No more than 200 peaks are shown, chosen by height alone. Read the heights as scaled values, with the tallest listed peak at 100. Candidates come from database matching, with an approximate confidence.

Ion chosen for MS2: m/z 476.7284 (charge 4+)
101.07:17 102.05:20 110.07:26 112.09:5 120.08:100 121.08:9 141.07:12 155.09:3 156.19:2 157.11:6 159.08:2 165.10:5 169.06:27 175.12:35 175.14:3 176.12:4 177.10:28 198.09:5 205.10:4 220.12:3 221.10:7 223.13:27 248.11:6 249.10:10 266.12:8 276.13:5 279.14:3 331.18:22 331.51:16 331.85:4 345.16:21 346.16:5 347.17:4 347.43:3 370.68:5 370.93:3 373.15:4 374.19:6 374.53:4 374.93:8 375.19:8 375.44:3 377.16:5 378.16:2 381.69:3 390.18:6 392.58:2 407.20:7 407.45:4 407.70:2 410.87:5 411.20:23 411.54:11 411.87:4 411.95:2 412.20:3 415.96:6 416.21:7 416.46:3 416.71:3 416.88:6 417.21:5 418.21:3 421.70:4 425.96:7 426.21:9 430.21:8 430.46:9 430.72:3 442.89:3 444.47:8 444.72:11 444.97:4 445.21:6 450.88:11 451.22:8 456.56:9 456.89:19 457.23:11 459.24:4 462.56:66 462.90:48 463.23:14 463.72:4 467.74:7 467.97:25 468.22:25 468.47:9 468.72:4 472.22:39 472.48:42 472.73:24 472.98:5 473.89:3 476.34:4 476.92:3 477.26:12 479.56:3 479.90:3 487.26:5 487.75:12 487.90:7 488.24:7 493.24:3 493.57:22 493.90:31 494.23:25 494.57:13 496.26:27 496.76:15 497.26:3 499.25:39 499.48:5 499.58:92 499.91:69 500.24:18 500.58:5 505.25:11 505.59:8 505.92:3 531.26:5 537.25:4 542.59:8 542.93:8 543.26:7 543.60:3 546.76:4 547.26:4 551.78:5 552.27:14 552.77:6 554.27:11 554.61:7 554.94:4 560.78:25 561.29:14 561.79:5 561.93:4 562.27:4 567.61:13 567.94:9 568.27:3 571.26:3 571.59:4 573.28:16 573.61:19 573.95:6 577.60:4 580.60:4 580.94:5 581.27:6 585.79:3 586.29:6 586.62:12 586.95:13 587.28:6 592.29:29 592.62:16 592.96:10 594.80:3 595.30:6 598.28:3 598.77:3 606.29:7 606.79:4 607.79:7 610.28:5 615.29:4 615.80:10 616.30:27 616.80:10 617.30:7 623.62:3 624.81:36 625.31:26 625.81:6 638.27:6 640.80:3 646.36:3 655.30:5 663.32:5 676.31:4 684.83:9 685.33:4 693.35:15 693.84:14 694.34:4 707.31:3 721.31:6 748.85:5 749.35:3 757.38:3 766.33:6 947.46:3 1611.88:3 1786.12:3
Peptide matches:
1) EGGFQHQEGGFRENRR, probability 0.99
Modifications: none | Mass error: +0.6 ppm | Share of listed intensity explained: 55% | Backbone bonds with an ion: 10 of 15 | Measured neutral mass: 1902.884 Da
Fragment assignments: 101.07 Q immonium, 102.05 a1, 110.07 H immonium, 112.09 R-NH3 immonium, 120.08 F immonium, 121.08 F immonium isotope, 157.11 y1-H2O, 159.08 a2, 169.06 b2-H2O, 175.12 y1, 176.12 y1 isotope, 177.10 int(GF-CO), 205.10 int(GF), 223.13 y3++, 266.12 int(QH), 276.13 int(FQ), 279.14 y4-NH3++, 331.18 y8+++, 331.51 y8+++ isotope, 331.85 y8+++ 2nd isotope, 373.15 b4-H2O, 374.19 y9+++, 374.53 y9+++ isotope, 390.18 int(GGFQ), 415.96 y13++++, 416.21 y13++++ isotope, 416.46 y13++++ 2nd isotope, 416.88 y10+++, 417.21 y10+++ isotope, 430.21 y14++++, 430.46 y14++++ isotope, 430.72 y14++++ 2nd isotope, 444.47 y15++++, 444.72 y15++++ isotope, 444.97 y15++++ 2nd isotope, 445.21 y15++++ 3rd isotope, 462.56 y11+++, 462.90 y11+++ isotope, 463.23 y11+++ 2nd isotope, 472.22 precursor-H2O++++, 472.48 precursor-NH3++++, 472.73 precursor-NH3++++ isotope, 472.98 precursor-NH3++++ 2nd isotope, 487.26 y8-H2O++, 487.75 y8-NH3++, 496.26 y8++, 496.76 y8++ isotope, 497.26 y8++ 2nd isotope, 505.25 y12+++, 505.59 y12+++ isotope, 505.92 y12+++ 2nd isotope, 547.26 int(FREN), 552.27 y9-NH3++, 552.77 y9-NH3++ isotope, 554.27 y13+++, 554.61 y13+++ isotope, 554.94 y13+++ 2nd isotope, 560.78 y9++, 561.29 y9++ isotope, 561.79 y9++ 2nd isotope, 573.28 y14+++, 573.61 y14+++ isotope, 573.95 y14+++ 2nd isotope, 592.29 y15+++, 592.62 y15+++ isotope, 592.96 y15+++ 2nd isotope, 615.80 y10-H2O++, 616.30 y10-NH3++, 616.80 y10-NH3++ isotope, 617.30 y10-NH3++ 2nd isotope, 624.81 y10++, 625.31 y10++ isotope, 625.81 y10++ 2nd isotope, 638.27 b6-H2O, 684.83 y11-NH3++, 685.33 y11-NH3++ isotope, 693.35 y11++, 721.31 b13-H2O++, 748.85 y12-NH3++, 749.35 y12-NH3++ isotope, 766.33 b7-H2O

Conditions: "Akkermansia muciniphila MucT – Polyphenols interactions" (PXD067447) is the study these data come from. Sample: Akkermansia muciniphila ATCC BAA-835. The digestion used trypsin. MS2 spectra: HCD, acquired on Orbitrap Exploris 480.